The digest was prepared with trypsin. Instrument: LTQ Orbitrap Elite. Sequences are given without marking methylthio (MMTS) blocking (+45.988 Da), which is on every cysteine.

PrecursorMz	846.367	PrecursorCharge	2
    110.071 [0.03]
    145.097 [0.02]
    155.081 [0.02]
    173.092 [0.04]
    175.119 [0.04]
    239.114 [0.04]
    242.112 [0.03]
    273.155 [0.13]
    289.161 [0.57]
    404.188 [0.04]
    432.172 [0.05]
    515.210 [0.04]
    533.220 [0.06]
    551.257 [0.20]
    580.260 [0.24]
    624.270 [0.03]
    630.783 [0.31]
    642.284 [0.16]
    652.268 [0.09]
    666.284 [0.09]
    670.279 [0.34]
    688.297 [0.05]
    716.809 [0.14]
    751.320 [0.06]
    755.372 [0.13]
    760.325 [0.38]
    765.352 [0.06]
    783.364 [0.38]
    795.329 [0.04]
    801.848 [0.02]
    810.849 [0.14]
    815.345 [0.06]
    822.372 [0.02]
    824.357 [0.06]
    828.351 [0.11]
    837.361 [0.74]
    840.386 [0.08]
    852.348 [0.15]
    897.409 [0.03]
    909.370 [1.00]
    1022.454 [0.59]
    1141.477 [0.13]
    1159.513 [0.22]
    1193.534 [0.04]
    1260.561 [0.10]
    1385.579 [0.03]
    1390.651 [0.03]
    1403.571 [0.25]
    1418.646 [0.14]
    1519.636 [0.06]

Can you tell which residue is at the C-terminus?
R = arginine.

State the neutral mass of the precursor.
It is 1690.719 Da, since (m/z − 1.00728) × 2 gives that value.

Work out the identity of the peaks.
909.370 -> y8 | 837.361 -> prec-H2O++ | 1022.454 -> y9 | 289.161 -> y2 | 783.364 -> b8 | 760.325 -> y14++ | 670.279 -> b7 | 630.783 -> y11++ | 1403.571 -> b14 | 580.260 -> y10++ | 1159.513 -> y10 | 551.257 -> y4 | 642.284 -> a7 | 852.348 -> y7 | 716.809 -> y13++ | 810.849 -> y15++ | 755.372 -> a8 | 1141.477 -> b12 | 1260.561 -> y11 | 652.268 -> b7-H2O | 666.284 -> y5 | 840.386 -> b9 | 765.352 -> b8-H2O | 1519.636 -> y14 | 533.220 -> b6 | 751.320 -> y14-H2O++ | 688.297 -> y12++ | 432.172 -> b5 | 175.119 -> y1 | 239.114 -> int. TH | 795.329 -> y6 | 404.188 -> y3 | 515.210 -> b6-H2O | 173.092 -> b2 | 897.409 -> b10 | 110.071 -> imm. H | 242.112 -> b3-H2O | 155.081 -> b2-H2O | 801.848 -> y15-H2O++ | 822.372 -> b9-H2O | 145.097 -> a2

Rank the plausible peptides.
  ATSGDTHLGGEDFDNR: 99%

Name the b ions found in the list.
b2, b5, b6, b7, b8, b9, b10, b12 and b14.

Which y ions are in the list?
y1, y2, y3, y4, y5, y6, y7, y8, y9, y10, y11, y12, y13, y14 and y15.